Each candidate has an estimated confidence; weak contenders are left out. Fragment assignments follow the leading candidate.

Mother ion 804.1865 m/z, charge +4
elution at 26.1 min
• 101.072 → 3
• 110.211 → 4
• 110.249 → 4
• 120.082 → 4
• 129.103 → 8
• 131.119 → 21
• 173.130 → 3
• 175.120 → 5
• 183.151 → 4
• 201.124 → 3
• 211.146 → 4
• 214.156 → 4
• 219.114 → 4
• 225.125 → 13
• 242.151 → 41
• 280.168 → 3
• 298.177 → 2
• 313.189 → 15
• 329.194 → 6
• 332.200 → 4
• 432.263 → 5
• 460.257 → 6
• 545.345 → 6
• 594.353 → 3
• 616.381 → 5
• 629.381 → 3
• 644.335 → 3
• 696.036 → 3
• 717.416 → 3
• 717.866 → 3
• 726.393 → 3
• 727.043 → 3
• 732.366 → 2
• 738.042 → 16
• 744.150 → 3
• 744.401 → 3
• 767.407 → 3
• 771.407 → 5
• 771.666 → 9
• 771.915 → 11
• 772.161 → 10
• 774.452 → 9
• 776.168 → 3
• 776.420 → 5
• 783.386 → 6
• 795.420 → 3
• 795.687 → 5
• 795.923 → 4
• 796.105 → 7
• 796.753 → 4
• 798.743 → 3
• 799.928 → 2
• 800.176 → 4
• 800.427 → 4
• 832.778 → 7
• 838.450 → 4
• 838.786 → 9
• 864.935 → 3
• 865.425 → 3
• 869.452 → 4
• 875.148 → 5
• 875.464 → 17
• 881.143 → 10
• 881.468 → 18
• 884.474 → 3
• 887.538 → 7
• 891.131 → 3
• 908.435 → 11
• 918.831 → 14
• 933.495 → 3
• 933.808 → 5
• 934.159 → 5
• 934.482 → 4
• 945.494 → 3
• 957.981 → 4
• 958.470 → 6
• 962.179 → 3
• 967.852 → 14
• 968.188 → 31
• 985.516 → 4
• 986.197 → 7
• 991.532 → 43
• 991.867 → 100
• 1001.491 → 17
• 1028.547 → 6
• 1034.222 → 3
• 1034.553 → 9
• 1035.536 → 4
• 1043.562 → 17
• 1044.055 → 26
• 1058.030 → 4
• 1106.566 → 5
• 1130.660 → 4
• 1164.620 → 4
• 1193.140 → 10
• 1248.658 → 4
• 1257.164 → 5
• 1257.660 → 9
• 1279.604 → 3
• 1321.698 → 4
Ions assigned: [(991.87, "y28+++ iso1"), (991.53, "y28+++"), (242.15, "b2"), (968.19, "y27+++ iso1"), (1044.06, "y19++ iso1"), (1043.56, "y19++"), (313.19, "b3"), (967.85, "y27+++"), (918.83, "y26+++"), (225.13, "b2-NH3"), (1193.14, "y23++"), (881.14, "y25+++"), (838.79, "y24+++ iso1"), (1257.66, "y24++ iso1"), (774.45, "y8"), (1034.55, "y19-H2O++"), (887.54, "y9"), (460.26, "b4"), (545.35, "y5"), (616.38, "y6"), (1257.16, "y24++"), (175.12, "y1"), (432.26, "a4"), (800.43, "p-NH3++++ iso2"), (1130.66, "y11"), (800.18, "p-NH3++++ iso1"), (869.45, "b8-NH3"), (1248.66, "y24-NH3++"), (838.45, "y24+++"), (1164.62, "y22++"), (214.16, "a2"), (332.20, "AFI internal"), (120.08, "immonium F"), (1034.22, "y29+++"), (945.49, "y17++"), (101.07, "immonium Q"), (696.04, "y19+++"), (799.93, "p-NH3++++")]
Top hit: LQAFIQQGGGKPVMVREEDKDLGTASGLLR
How sure: high
Modified residues: none
Mass error: +6.0 ppm
Explained intensity: 57%
Protein match: N-acetylmuramoyl-L-alanine amidase (DEACI_0841, A0A8S0W6V9)

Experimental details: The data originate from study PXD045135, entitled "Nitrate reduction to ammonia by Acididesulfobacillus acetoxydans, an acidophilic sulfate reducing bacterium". Species sampled: Acididesulfobacillus acetoxydans. Recorded for this sample: strain: DSM 29876; material: cells; medium: anoxic basal medium with glycerol and yeast extract; time: mid-exponential phase; treatment: nitrate as electron acceptor (20 mM nitrate). The enzyme used for digestion was trypsin. MS/MS on Orbitrap Exploris 480, fragmentation by HCD.